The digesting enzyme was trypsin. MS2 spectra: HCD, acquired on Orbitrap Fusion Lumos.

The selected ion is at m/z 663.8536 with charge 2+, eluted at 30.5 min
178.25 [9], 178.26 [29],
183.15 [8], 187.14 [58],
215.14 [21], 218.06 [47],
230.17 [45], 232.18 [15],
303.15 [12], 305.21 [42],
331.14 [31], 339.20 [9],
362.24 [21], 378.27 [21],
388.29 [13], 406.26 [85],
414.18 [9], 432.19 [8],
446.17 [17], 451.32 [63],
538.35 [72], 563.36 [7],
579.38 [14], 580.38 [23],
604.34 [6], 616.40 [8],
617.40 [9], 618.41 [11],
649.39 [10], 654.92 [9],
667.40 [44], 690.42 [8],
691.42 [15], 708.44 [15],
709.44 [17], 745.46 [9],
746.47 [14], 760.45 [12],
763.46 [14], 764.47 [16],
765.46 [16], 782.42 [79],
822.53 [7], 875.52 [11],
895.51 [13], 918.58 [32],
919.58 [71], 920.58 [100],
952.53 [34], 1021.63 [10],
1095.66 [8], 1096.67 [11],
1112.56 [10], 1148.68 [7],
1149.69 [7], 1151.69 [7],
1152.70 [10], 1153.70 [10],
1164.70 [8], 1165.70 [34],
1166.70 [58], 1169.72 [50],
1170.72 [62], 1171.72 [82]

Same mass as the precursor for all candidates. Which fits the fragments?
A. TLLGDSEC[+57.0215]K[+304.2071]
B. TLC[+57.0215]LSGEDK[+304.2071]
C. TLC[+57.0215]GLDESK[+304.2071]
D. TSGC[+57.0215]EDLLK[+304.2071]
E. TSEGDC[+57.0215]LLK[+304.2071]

The answer is TLC[+57.0215]GLDESK[+304.2071], option C. Matched b and y ions per candidate: 3 for A, 4 for B, 9 for C, 1 for D and 2 for E.

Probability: 90%
Interpreted peaks: 782.42 is y(4) | 538.35 is y(2) | 451.32 is y(1) | 187.14 is a(2) | 667.40 is y(3) | 305.21 is tag ion | 952.53 is y(6) | 331.14 is int. LC[+57.0215]G | 215.14 is b(2) | 446.17 is int. C[+57.0215]GLD | 895.51 is y(5) | 1112.56 is y(7) | 649.39 is y(3)-H2O | 414.18 is b(4)-H2O | 432.19 is b(4)